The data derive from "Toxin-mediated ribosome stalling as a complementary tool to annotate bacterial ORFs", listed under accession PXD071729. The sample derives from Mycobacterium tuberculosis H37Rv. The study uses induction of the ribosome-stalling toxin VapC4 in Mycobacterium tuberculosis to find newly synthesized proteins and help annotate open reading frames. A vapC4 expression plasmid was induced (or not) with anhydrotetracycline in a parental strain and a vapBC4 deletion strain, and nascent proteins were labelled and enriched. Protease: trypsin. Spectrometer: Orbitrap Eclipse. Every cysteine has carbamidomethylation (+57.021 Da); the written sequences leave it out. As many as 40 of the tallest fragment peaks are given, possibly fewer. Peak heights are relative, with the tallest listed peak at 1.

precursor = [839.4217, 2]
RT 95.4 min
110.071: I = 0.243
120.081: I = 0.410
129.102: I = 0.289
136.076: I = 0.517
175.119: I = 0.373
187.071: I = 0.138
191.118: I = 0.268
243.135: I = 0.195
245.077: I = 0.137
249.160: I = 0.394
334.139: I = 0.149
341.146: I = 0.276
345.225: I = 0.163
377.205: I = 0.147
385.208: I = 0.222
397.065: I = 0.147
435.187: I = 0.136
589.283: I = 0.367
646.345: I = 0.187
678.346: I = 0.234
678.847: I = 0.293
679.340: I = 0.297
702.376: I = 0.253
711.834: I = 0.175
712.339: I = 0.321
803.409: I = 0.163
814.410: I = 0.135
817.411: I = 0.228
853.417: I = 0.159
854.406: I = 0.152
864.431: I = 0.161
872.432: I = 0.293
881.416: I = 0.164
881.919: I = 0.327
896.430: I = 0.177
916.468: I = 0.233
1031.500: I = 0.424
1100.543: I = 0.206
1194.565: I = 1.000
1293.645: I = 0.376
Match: AALEVYDVDELGLDR 99%
PTMs: none
Molecular formula: C73H116N18O27
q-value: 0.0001
Taxon: Mycobacterium tuberculosis
Fragment ions:
imm(Y): 136.08
y1+: 175.12
b4+: 385.21
y10-NH3++: 589.28
y6+: 702.38
y12++: 711.83
y7+: 817.41
y8+: 916.47
y9+: 1031.50
y10+: 1194.57
y11+: 1293.65